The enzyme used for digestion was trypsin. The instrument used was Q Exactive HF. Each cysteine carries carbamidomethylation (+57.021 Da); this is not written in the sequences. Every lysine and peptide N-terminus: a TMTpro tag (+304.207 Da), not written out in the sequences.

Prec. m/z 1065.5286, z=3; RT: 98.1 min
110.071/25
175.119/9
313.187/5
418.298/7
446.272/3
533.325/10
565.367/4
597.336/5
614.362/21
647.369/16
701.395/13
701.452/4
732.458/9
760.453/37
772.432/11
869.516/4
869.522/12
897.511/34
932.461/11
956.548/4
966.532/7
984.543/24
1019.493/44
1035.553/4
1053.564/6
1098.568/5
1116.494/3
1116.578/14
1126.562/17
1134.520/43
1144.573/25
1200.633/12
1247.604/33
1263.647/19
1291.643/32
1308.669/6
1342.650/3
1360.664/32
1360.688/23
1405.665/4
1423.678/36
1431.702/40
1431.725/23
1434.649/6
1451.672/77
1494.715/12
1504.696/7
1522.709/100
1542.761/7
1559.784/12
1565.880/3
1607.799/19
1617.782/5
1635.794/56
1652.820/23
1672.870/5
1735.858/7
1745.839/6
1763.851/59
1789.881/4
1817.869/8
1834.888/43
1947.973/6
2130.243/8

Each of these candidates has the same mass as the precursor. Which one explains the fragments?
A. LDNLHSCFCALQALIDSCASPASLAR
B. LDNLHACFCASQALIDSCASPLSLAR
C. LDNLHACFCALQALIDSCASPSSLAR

A (LDNLHSCFCALQALIDSCASPASLAR). Count of matched b and y ions: 27 for A, 7 for B and 7 for C.

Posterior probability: 0.99
Peak identities: 110.07 = H immonium, 175.12 = y1, 313.19 = ALQ internal, 418.30 = b1, 446.27 = y4, 533.33 = b2, 597.34 = y6-NH3, 614.36 = y6, 647.37 = b3, 701.40 = y7, 732.46 = a4, 760.45 = b4, 772.43 = y8, 869.52 = a5, 897.51 = b5, 932.46 = y9, 956.55 = a6, 966.53 = b6-H2O, 984.54 = b6, 1019.49 = y10, 1116.58 = a7, 1126.56 = b7-H2O, 1134.52 = y11, 1144.57 = b7, 1247.60 = y12, 1263.65 = a8, 1291.64 = b8, 1360.69 = y13, 1423.68 = a9, 1431.73 = y14, 1434.65 = b9-NH3, 1451.67 = b9, 1494.72 = a10, 1504.70 = b10-H2O, 1522.71 = b10, 1542.76 = y15-NH3, 1559.78 = y15, 1607.80 = a11, 1617.78 = b11-H2O, 1635.79 = b11, 1672.87 = y16, 1735.86 = a12, 1745.84 = b12-H2O, 1763.85 = b12, 1817.87 = b13-NH3, 1834.89 = b13, 1947.97 = b14